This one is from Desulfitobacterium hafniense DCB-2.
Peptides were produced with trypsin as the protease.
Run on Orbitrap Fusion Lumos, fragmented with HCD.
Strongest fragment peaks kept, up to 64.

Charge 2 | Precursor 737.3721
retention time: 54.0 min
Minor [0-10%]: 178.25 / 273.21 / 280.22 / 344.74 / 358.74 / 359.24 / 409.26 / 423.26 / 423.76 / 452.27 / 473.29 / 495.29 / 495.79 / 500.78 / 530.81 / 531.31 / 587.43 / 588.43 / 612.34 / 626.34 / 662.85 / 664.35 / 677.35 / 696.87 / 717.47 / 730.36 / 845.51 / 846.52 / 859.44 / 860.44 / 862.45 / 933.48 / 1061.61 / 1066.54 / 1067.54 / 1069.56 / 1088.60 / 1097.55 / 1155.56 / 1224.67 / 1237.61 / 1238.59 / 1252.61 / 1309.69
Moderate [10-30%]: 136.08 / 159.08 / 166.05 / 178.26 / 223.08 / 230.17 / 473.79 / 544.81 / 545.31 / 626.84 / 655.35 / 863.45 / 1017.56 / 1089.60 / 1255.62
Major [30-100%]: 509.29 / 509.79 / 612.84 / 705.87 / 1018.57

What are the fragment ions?
166.05 = y1+ +M[+15.9949] | 223.08 = y2+ +G | 587.43 = b1+ +[+229.1629]-K[+229.1629] | 845.51 = b3+ +EE | 1017.56 = b5+ +GD | 509.29 = b5++ | 1088.60 = b6+ +A | 544.81 = b6++ | 626.34 = b7++ +Y | 159.08 = y2-CH4SO+ | 136.08 = immonium Y | 230.17 = whole tag | 846.52 = b3+ iso1

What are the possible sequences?
[+229.1629]-K[+229.1629]EEGDAYGM[+15.9949]
Certainty: 99%

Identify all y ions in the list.
y1 and y2.